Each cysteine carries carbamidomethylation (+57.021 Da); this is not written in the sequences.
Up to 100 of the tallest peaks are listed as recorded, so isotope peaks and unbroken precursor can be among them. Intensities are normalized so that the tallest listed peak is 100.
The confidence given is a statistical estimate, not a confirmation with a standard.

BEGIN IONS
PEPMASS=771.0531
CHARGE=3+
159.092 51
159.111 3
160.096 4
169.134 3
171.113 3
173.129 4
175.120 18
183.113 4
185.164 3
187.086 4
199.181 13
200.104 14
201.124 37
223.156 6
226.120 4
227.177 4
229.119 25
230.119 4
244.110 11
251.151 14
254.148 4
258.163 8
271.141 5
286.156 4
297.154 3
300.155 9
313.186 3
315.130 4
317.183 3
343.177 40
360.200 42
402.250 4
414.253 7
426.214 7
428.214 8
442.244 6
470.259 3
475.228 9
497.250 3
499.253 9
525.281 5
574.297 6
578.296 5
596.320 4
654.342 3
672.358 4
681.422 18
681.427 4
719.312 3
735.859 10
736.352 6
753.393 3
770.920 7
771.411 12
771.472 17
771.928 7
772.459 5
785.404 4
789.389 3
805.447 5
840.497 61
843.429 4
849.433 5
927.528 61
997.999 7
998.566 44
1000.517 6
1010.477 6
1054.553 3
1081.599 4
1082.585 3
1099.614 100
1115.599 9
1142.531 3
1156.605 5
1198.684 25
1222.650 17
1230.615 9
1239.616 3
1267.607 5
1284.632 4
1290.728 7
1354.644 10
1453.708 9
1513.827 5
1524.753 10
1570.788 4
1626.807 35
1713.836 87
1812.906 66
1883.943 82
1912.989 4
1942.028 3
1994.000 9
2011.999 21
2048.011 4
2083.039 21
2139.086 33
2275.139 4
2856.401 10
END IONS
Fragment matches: 1713.836 (y15), 1883.943 (y17), 1812.906 (y16), 159.092 (W immonium), 360.200 (y3), 343.177 (y3-NH3), 201.124 (a2), 1626.807 (y14), 229.119 (b2), 2083.039 (y19), 2011.999 (y18), 175.120 (y1), 200.104 (int AQ), 735.859 (y12 2+), 475.228 (y4), 300.155 (b3), 1994.000 (y18-H2O), 499.253 (b5), 428.214 (b4), 997.999 (y18-NH3 2+), 574.297 (y5), 271.141 (int AQA), 1267.607 (y11-NH3), 578.296 (y10 2+), 160.096 (W immonium isotope), 1284.632 (y11), 286.156 (y2-NH3), 297.154 (int PAQ), 313.186 (int LAQ), 171.113 (int AV)
Putative peptide: DLAQAVSGVWERPAQEVN[Deamidated]GQR
Assignment confidence: confident, 99%
Competing matches: n/a
Modified residues: deamidation on N18; Elemental formula: C98H155N31O34; Intensity explained: 48%; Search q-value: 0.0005; From protein: Short-chain type dehydrogenase/reductase (SRIMR7_34710, A0ABY3ZAJ3); Position in protein: 226-246; Neutral mass: 2310.137 Da; Order not fixed by the main ion series: D1-L2, G8-V9, R12-E16, G19-Q20

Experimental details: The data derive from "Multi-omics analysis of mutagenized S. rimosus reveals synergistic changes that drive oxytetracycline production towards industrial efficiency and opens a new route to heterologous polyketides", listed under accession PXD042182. In terms of species, the sample is from Streptomyces rimosus subsp. rimosus. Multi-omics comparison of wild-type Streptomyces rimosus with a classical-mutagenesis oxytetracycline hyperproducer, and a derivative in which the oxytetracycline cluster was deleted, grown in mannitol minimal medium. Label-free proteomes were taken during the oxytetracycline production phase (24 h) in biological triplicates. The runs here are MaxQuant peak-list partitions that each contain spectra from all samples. The proteins underwent trypsin digestion. Instrument: Q Exactive HF. Note that fragments of known charge are reported as if singly charged.